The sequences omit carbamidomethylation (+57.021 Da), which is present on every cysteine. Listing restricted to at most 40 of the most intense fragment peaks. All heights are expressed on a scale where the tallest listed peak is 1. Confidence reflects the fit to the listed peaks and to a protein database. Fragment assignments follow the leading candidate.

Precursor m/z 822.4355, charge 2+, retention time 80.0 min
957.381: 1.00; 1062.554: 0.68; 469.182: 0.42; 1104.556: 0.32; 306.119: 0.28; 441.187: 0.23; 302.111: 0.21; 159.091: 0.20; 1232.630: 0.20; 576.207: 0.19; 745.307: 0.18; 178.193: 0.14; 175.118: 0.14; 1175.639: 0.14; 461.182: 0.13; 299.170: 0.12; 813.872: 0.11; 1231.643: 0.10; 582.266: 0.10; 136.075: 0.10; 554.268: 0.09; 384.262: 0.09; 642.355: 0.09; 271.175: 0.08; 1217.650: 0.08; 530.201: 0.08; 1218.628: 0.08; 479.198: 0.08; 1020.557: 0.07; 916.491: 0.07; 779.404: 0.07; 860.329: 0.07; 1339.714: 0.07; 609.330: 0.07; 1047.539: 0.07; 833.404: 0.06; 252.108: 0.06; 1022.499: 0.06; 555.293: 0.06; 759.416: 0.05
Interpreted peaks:
y10: 1104.556
y1: 175.118
b3: 299.170
a3: 271.175
y11: 1217.650
y8: 916.491
y11++: 609.330
y9: 1047.539
y5: 555.293
Top hit: IGQQLGMTFISVGHR (secure)
Modifications: none
Monoisotopic mass: 1642.8613 Da
Error: -3.0 ppm
Species: Homo sapiens
Precursor neutral mass: 1642.856 Da

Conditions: The sample under study is from Homo sapiens. Sample details: material: retinal pigment epithelium, organelle-enriched fraction; clinical group: early AMD (Minnesota Grading System stage 2). Proteolysis was carried out with trypsin. MS used: Orbitrap Fusion Lumos.